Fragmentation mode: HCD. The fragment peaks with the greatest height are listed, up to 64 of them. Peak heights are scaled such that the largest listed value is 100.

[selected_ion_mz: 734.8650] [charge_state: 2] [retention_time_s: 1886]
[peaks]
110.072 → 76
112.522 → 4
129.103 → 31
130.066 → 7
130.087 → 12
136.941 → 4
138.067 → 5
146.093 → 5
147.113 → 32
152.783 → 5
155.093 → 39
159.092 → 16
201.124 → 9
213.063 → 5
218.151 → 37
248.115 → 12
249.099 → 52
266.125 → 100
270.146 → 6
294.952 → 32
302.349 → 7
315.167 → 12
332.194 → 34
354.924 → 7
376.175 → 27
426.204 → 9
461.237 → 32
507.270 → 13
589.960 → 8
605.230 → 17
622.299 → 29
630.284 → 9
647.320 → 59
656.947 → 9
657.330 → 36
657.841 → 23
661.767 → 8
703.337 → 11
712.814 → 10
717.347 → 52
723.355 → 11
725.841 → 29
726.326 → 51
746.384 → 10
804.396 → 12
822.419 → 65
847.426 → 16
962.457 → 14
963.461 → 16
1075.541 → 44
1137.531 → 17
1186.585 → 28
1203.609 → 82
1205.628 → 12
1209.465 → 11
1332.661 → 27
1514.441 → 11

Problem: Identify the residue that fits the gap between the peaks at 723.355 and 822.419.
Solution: Here the gap is 99.064, a match for valine (V) with its residue mass of 99.068.

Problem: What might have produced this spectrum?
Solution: HQQLDTVWENAK
Chance of being right: 99%

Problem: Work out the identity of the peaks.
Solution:
147.11 y1 +K
218.15 y2 +A
332.19 y3 +N
461.24 y4 +E
647.32 y5 +W
746.38 y6 +V
847.43 y7 +T
962.46 y8 +D
1075.54 y9 +L
1203.61 y10 +Q
266.13 b2 +HQ
507.27 b4 +QL
622.30 b5 +D
723.36 b6 +T
822.42 b7 +V
1137.53 b9 +WE
129.10 y1-H2O
130.09 y1-NH3
201.12 y2-NH3
315.17 y3-NH3
630.28 y5-NH3
1186.59 y10-NH3
657.33 y11-H2O^2+
248.12 b2-H2O
249.10 b2-NH3
376.18 b3-H2O
804.40 b7-H2O
110.07 imm H
159.09 imm W
963.46 y8 isotope

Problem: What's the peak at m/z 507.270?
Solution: m/z 507.270 represents b4, namely the first 4 residues (HQQL), charge 1+.